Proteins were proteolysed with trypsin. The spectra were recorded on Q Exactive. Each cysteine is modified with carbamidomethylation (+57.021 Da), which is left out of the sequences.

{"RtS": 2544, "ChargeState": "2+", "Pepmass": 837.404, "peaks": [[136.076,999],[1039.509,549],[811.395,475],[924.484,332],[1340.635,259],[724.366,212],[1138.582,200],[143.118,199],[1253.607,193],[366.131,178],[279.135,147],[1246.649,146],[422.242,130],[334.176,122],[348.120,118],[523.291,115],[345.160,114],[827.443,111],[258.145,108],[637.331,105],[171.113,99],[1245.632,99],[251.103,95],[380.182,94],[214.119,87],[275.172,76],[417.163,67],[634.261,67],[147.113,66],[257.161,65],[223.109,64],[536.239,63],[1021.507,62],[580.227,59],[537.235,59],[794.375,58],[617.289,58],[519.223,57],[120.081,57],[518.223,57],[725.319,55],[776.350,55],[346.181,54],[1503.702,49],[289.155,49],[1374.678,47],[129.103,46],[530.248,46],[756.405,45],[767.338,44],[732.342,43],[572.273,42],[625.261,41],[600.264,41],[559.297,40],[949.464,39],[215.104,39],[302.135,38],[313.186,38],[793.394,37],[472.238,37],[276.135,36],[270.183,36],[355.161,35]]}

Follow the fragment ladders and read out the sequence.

Precursor at m/z 837.404 and 2+, hence neutral mass 1672.793 Da.

The y ladder begins at 19.018 (water plus a proton) and is read from the C-terminus:
y1 147.113: +128.095 = K
y2 275.172: +128.059 = Q
y3 422.242: +147.070 = F
y4 523.291: +101.049 = T
y5 637.331: +114.040 = N
y6 724.366: +87.035 = S
y7 811.395: +87.029 = S
y8 924.484: +113.089 = L/I
y9 1039.509: +115.025 = D
y10 1138.582: +99.073 = V
y11 1253.607: +115.025 = D
y12 1340.635: +87.028 = S
y13 1503.702: +163.067 = Y
From the final y ion to the full peptide (MH+): 170.10 = a gap, perhaps A + V, or G + L/I

b series | from N-terminus | start H+ (1.007):
b2 171.113: +170.106 = a gap, perhaps A + V, or G + L/I
b3 334.176: +163.063 = Y
b5 536.239: +202.063 = a gap, perhaps A + M, or D + S

Together the steps give [gap 170.106]YSDVDLSSNTFQK, with each open stretch written as its mass. Each L may be isoleucine.

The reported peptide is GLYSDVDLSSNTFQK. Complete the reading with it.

- GL: calculated 170.106, observed 170.106
The peptide's calculated mass is 1672.794 Da.

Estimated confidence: very high, 99%
Peak annotations: 147.11 (y1+) | 275.17 (y2+) | 422.24 (y3+) | 523.29 (y4+) | 637.33 (y5+) | 724.37 (y6+) | 811.40 (y7+) | 924.48 (y8+) | 1039.51 (y9+) | 1138.58 (y10+) | 1253.61 (y11+) | 1340.64 (y12+) | 1503.70 (y13+) | 171.11 (b2+) | 334.18 (b3+) | 536.24 (b5+) | 129.10 (y1-H2O+) | 257.16 (y2-H2O+) | 258.15 (y2-NH3+) | 793.39 (y7-H2O+) | 794.38 (y7-NH3+) | 1021.51 (y9-H2O+) | 518.22 (b5-H2O+) | 617.29 (b6-H2O+) | 143.12 (a2+) | 215.10 (int DV) | 223.11 (int YS-CO) | 251.10 (int YS) | 276.14 (int FQ) | 302.14 (int SDV) | 348.12 (int YSD-H2O) | 366.13 (int YSD) | 417.16 (int SDVD) | 120.08 (Imm-F) | 136.08 (Imm-Y)